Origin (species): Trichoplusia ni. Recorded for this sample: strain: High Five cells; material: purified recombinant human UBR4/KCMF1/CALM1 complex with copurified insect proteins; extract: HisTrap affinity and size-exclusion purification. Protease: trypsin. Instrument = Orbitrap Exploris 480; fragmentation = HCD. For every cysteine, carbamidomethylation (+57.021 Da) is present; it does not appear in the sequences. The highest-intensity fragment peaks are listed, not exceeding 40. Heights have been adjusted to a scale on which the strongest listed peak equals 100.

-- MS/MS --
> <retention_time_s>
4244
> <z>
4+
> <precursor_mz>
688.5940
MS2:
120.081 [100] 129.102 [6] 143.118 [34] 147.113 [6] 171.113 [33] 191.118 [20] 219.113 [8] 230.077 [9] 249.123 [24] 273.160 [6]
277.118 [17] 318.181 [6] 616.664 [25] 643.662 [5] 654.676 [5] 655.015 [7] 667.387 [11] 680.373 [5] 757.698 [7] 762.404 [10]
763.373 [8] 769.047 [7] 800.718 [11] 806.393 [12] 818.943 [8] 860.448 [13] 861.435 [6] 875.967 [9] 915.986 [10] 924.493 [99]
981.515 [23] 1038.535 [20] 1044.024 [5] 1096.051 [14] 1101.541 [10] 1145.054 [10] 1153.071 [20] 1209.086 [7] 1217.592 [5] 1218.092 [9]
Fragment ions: {"y_1": 147.113, "y_13^2": 762.404, "y_14^2": 818.943, "y_15^2": 875.967, "y_16^2": 924.493, "y_16^3": 616.664, "y_17^2": 981.515, "y_17^3": 654.676, "y_18^2": 1038.535, "y_19^2": 1096.051, "y_20^2": 1153.071, "y_20^3": 769.047, "y_21^2": 1217.592, "b_2": 171.113, "b_3": 318.181, "y_1-H2O": 129.102, "y_16-NH3^2": 915.986, "y_21-NH3^2": 1209.086, "a_2": 143.118, "int(AF-CO)": 191.118, "int(AF)": 219.113, "int(ND)": 230.077, "int(FE-CO)": 249.123, "int(FE)": 277.118, "immonium F": 120.081, "y_17^3 13C": 655.015, "y_21^2 13C": 1218.092}
Ranked matches:
* VAFENDNNPNIEVTMRRPLGSYSK (strong)
Mods: none
Precursor error: +0.8 ppm
Explained intensity: 83%
Backbone bonds with an ion: 11 of 23
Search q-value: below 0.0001
Neutral mass: 2750.347 Da
Order taken from the database: V1-A2, E12-S23